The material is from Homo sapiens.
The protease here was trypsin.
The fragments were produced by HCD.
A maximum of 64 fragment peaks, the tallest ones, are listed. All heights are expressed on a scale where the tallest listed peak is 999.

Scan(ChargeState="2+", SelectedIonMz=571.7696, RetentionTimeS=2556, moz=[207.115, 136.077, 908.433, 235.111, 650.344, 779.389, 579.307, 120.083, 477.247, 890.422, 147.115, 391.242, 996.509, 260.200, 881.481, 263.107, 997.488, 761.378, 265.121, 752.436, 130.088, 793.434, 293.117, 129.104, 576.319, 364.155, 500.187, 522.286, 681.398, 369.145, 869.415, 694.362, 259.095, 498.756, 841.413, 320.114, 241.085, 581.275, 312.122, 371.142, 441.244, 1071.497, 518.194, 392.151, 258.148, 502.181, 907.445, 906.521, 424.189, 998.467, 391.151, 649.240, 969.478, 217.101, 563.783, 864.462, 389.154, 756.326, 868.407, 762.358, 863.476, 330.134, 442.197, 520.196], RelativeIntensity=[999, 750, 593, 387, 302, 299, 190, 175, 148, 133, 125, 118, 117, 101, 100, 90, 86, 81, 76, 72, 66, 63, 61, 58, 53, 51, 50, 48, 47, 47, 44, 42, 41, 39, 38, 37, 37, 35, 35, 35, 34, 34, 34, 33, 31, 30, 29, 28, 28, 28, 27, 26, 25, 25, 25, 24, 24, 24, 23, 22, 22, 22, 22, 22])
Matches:
1. AYEQ[Deamidated]AGMMLK 0.99
Chemical formula: C49H79N11O16S2 | Calculated mass: 1141.5148 Da | Error: +8.6 ppm | Explained intensity: 72% | Cleavages seen: 9 of 9
Fragment annotation: 207.115: a2+ | 136.077: Y immonium | 908.433: y8+ | 235.111: b2+ | 650.344: y6+ | 779.389: y7+ | 579.307: y5+ | 890.422: y8-H2O+ | 147.115: y1+ | 391.242: y3+ | 260.200: y2+ | 265.121: internal YE-CO | 130.088: y1-NH3+ | 293.117: internal YE | 129.104: y1-H2O+ | 364.155: b3+ | 522.286: y4+ | 259.095: internal EQ[Deamidated] | 320.114: internal GMM | 241.085: internal EQ[Deamidated]-H2O | 312.122: internal EQ[Deamidated]A-H2O | 1071.497: y9+ | 391.151: internal AGMM | 217.101: b2-H2O+ | 389.154: internal Q[Deamidated]AGM | 762.358: y7-NH3+ | 330.134: internal EQ[Deamidated]A